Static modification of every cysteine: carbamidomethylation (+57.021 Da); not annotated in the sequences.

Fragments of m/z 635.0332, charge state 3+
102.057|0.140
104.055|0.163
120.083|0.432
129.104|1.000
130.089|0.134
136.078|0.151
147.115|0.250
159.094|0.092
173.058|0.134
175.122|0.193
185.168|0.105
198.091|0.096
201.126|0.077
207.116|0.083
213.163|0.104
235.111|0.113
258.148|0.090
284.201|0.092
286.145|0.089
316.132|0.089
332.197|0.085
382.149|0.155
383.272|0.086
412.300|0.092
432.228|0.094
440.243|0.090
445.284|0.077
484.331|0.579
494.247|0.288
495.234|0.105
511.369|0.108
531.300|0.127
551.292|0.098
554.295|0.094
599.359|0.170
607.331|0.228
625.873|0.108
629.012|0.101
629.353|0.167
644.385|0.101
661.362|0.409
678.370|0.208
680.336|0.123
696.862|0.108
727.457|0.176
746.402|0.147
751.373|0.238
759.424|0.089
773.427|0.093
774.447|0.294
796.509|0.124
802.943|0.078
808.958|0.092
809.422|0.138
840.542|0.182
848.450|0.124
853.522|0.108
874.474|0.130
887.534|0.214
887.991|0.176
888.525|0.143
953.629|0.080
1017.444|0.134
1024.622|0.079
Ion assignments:
* 147.12 = y1 +K
* 551.29 = y5
* 680.34 = y6 +E
* 751.37 = y7 +A
* 440.24 = y8++ +K
* 554.30 = y10++ +LD
* 696.86 = y13++ +IGD
* 746.40 = y14++ +V
* 802.94 = y15++ +I
* 887.99 = y17++ +GL
* 412.30 = b4
* 511.37 = b5 +V
* 796.51 = b8 +IGD
* 1024.62 = b10 +LD
* 129.10 = y1-H2O
* 130.09 = y1-NH3
* 258.15 = y2-H2O
* 629.35 = precursor-NH3+++
* 284.20 = internal GLI
* 286.15 = internal IGD
* 383.27 = internal GLIV
* 102.06 = immonium E
* 120.08 = immonium F
Ranking:
1. KGLIVIGDLDKAEGFAEK | 99%
PTMs: none | Molecular formula: C86H143N21O27 | Monoisotopic mass: 1902.0462 Da | Mass error: +16.6 ppm | Bonds covered: 10 of 17 | Protein match: 2-succinyl-5-enolpyruvyl-6-hydroxy-3-cyclohexene-1-carboxylate synthase (menD, A0A1D2LSD9) | Organism: Brochothrix thermosphacta | Observed mass: 1902.078 Da | Stretches of unproven order: G2-L3, I6-D8, L9-D10, G14-E17
Another precursor seems to contribute: FSM[+15.9949]LLSELNAK/2 at m/z 634.84, with b2 235.11, y3 332.20, b3 382.15, y4 445.28, b4 495.23, y6 661.36, y7 774.45, y8 887.53

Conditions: Digestion was done with trypsin. Fragmentation was carried out by HCD, with Q Exactive HF-X as the instrument.